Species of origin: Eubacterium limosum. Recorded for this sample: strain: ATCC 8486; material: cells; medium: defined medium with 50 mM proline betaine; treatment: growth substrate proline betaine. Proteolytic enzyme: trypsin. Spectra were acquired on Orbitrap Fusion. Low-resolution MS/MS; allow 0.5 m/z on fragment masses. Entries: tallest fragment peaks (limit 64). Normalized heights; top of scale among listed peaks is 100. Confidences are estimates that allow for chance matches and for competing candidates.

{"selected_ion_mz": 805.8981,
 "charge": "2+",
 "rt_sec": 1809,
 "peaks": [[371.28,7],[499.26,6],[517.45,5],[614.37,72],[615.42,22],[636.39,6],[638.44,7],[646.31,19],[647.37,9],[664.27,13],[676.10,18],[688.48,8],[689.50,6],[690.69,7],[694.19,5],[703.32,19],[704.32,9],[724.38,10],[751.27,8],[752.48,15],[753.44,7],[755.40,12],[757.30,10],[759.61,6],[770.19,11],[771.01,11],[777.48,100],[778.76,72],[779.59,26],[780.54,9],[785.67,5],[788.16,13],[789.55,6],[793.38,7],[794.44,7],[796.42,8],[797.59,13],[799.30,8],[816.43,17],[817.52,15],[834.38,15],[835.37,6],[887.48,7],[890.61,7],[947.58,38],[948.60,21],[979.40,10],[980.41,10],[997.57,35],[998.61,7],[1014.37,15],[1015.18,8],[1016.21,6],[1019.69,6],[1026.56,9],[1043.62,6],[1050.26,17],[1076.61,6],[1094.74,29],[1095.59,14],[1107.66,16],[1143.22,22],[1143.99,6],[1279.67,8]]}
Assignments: y5 (614.37) | y6 (777.48) | y7 (890.61) | y8 (947.58) | y9 (1094.74) | y11 (1279.67) | y12++ (676.10) | b6 (664.27) | b8 (834.38) | b9 (997.57) | y6-H2O (759.61) | b6-H2O (646.31) | b7-H2O (703.32) | b8-H2O (816.43) | b9-H2O (979.40) | b9-NH3 (980.41) | a6 (636.39) | y5 iso1 (615.42) | b8 iso1 (835.37) | y8 iso1 (948.60) | b9 iso1 (998.61) | y9 iso1 (1095.59)
Proposed peptide: EMAGQFGIYPEQLK (prob. 0.99)
Modified residues: none; Monoisotopic mass: 1609.7810 Da; Mass error: +0.4 ppm; Share of listed intensity explained: 51%; Cleavages seen: 7 of 13; Precursor neutral mass: 1609.782 Da; Order taken from the database: E1-M2, G4-Q5, P10-K14